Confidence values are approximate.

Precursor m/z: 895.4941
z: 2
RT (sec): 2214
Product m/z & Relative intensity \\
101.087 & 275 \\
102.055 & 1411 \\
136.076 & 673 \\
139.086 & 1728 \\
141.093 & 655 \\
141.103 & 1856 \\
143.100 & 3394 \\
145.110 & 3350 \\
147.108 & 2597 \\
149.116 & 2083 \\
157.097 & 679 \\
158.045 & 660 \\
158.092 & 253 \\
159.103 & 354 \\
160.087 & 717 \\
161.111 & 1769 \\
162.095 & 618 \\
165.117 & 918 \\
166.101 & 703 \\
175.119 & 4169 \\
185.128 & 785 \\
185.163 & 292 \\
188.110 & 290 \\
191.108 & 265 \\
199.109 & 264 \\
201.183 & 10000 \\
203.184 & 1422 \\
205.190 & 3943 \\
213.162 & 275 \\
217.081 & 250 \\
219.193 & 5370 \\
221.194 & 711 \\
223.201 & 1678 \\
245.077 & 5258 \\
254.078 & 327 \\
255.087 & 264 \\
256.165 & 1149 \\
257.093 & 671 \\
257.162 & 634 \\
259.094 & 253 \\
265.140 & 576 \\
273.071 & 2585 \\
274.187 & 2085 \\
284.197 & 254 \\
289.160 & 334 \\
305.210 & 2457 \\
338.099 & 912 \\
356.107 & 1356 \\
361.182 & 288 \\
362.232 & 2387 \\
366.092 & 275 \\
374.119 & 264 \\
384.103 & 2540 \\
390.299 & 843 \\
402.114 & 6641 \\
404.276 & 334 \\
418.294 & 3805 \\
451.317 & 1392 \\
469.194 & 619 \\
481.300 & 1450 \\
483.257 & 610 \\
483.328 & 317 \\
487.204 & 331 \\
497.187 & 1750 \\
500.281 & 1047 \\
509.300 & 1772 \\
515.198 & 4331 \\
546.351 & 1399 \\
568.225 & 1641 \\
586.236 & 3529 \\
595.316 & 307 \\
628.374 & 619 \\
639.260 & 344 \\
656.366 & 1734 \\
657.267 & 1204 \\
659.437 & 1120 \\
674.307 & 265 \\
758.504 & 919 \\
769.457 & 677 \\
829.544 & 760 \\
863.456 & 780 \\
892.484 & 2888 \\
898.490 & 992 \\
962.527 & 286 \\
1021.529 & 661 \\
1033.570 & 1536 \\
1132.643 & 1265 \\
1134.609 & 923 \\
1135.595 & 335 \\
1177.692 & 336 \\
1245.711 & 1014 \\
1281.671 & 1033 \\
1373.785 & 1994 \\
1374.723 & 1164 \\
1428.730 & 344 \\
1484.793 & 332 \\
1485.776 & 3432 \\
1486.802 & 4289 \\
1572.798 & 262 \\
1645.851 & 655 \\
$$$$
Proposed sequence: [+304.2054]-GFFIEPTVFSSVR
P(correct): 99%
PTMs: an iTRAQ 8-plex tag on the N-terminus
Chemical formula: C78[13C]7H128N19[15N]O22
Calculated mass: 1788.9717 Da
Error: +1.1 ppm
Intensity explained: 19%
Bonds covered: 8 of 12
Neutral mass: 1788.974 Da
Order not shown by the fragments: P6-V8, F9-S11
What each peak is: [(102.055, "imm(E)"), (158.092, "y1-NH3"), (175.119, "y1"), (257.162, "y2-NH3"), (274.187, "y2"), (305.210, "whole tag"), (362.232, "b1"), (481.300, "a2"), (509.300, "b2"), (595.316, "y5"), (628.374, "a3"), (656.366, "b3"), (769.457, "b4"), (892.484, "y8"), (898.490, "b5"), (1021.529, "y9"), (1134.609, "y10"), (1281.671, "y11"), (1428.730, "y12")]
Probably co-isolated: [+304.2054]-IQLVAVSYIPEVR (2+), giving y4 500.281, b2 546.351, b3 659.437, b4 758.504, b5 829.544, y7 863.456, y8 962.527, y11 1245.711

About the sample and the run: Species: Acanthochromis polyacanthus. Sample details: material: whole brain; time: juvenile, 5 weeks old; extract: protein, tryptic peptides, SCX fractionated; mixed channels: control and elevated CO2 (short-term, long-term, inter-generational) for sensitive and tolerant parental phenotypes. Digestion: trypsin. Recorded on Q Exactive HF.